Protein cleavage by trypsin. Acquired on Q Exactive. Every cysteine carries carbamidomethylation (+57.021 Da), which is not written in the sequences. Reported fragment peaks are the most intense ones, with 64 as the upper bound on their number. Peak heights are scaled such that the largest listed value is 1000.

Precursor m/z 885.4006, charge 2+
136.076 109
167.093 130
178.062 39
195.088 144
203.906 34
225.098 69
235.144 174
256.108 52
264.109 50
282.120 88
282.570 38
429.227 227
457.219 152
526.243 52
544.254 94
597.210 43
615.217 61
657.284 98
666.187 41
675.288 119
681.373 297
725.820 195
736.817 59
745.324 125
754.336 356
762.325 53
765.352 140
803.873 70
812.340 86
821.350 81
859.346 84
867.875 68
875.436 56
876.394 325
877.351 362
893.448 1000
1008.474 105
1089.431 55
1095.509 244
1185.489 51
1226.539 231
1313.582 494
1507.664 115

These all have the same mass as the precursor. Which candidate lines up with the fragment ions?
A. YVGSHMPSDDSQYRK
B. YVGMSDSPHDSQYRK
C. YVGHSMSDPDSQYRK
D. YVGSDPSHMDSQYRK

C

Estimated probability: 0.99
Marked peaks: imm Y at 136.08, int(GH-CO) at 167.09, int(GH) at 195.09, int(HS) at 225.10, a2 at 235.14, int(GHS-H2O) at 264.11, int(GHS) at 282.12, a4 at 429.23, b4 at 457.22, b5-H2O at 526.24, b5 at 544.25, y11^2 at 657.28, b6 at 675.29, y5 at 681.37, y12^2 at 725.82, y13-H2O^2 at 745.32, y13^2 at 754.34, b7 at 762.33, y14^2 at 803.87, b14^2 at 812.34, b8-H2O at 859.35, y7-H2O at 875.44, p-H2O^2 at 876.39, b8 at 877.35, y7 at 893.45, y8 at 1008.47, b10 at 1089.43, y9 at 1095.51, y10 at 1226.54, y11 at 1313.58, y13 at 1507.66